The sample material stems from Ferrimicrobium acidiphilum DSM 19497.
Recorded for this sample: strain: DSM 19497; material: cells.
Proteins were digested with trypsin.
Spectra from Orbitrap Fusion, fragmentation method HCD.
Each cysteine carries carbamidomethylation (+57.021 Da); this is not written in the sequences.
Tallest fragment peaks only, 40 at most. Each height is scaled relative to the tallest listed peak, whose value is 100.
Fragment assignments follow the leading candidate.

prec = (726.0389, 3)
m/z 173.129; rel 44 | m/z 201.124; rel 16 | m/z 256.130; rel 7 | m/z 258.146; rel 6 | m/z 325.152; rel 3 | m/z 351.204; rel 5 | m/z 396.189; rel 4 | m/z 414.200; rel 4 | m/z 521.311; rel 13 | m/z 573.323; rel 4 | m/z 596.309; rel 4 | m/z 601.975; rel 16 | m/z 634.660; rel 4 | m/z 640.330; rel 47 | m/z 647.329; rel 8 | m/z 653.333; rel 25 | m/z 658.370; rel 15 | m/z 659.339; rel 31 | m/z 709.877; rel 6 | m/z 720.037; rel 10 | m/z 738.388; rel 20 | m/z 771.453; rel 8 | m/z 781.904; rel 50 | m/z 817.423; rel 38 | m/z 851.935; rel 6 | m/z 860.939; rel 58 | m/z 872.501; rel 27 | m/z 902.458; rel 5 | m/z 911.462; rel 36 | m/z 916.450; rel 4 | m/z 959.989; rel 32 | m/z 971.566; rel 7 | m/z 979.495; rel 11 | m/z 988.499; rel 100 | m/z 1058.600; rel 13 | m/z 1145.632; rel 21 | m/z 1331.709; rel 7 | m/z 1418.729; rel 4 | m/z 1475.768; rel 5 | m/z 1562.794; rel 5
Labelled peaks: 988.499 -> y20 2+ | 860.939 -> y17 2+ | 781.904 -> y15 2+ | 640.330 -> y19 3+ | 173.129 -> a2 | 817.423 -> y16 2+ | 911.462 -> y18 2+ | 959.989 -> y19 2+ | 659.339 -> y20 3+ | 872.501 -> y8 | 1145.632 -> y11 | 738.388 -> y14 2+ | 201.124 -> b2 | 658.370 -> y6 | 521.311 -> y5 | 1058.600 -> y10 | 979.495 -> y20-H2O 2+ | 720.037 -> p-H2O 3+ | 771.453 -> y7 | 971.566 -> y9 | 1331.709 -> y12 | 256.130 -> int GPT | 709.877 -> y13 2+ | 258.146 -> b3 | 851.935 -> y17-H2O 2+ | 1562.794 -> y15 | 902.458 -> y18-H2O 2+ | 1475.768 -> y14 | 351.204 -> y3 | 573.323 -> y11 2+ | 596.309 -> b7-H2O
Putative peptide: SLGPTSASGSWSSVTLHGLGFK - confident
Modified residues: none; Formula: C97H150N26O31; Backbone bonds with an ion: 17 of 21; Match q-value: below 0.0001; Protein: Ycf48-like protein (FEAC_01790, A0A0D8FZ06); Taxon: Ferrimicrobium acidiphilum